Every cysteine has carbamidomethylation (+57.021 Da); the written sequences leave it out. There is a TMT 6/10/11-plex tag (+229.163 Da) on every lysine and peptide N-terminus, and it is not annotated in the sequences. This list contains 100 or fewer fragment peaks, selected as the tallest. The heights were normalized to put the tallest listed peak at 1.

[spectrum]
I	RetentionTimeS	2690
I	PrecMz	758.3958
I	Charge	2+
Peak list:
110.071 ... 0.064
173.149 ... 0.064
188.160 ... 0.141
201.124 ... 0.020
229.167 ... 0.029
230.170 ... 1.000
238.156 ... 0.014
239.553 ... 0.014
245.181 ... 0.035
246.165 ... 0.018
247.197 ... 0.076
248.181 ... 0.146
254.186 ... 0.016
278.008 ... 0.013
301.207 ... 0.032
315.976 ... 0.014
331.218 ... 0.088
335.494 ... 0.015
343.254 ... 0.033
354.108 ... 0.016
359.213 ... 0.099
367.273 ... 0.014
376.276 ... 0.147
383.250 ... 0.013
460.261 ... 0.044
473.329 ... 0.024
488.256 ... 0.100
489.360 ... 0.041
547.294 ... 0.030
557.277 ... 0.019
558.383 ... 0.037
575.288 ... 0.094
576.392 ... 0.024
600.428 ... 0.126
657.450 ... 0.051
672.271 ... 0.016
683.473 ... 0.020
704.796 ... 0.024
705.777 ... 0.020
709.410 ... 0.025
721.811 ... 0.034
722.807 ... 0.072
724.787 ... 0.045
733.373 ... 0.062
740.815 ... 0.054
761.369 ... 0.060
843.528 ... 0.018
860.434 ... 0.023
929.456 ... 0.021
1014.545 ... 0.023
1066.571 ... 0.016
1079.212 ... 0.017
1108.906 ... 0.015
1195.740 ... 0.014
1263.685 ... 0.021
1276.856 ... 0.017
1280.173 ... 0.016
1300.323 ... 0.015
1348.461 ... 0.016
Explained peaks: 376.276: y1, 489.360: y2, 359.213: b1, 488.256: b2, 575.288: b3, 761.369: b4, 860.434: b5, 558.383: y3-H3PO4, 657.450: y4-H3PO4, 843.528: y5-H3PO4, 557.277: b3-H2O, 929.456: b6-H3PO4, 331.218: a1, 460.261: a2, 547.294: a3, 733.373: a4, 709.410: parent-H3PO4++, 230.170: intact tag
Plausible peptides:
1) EESWVS[+79.9663]IK (secure, 99%)
Modified residues: phosphorylation on S6; Theoretical neutral mass: 1514.7788 Da; Error: -1.1 ppm; Bonds covered: 7 of 7; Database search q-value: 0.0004; Neutral mass: 1514.777 Da; Stretches of unproven order: none

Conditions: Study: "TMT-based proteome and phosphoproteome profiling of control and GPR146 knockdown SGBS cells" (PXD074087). Source organism: Homo sapiens. The sample: strain: SGBS; material: preadipocyte cells; extract: TiO2-enriched phosphopeptides; multiplexed conditions: control and GPR146 knockdown, 3 replicates each. Digested with trypsin. Fragmentation by HCD; spectra measured on Orbitrap Fusion Lumos.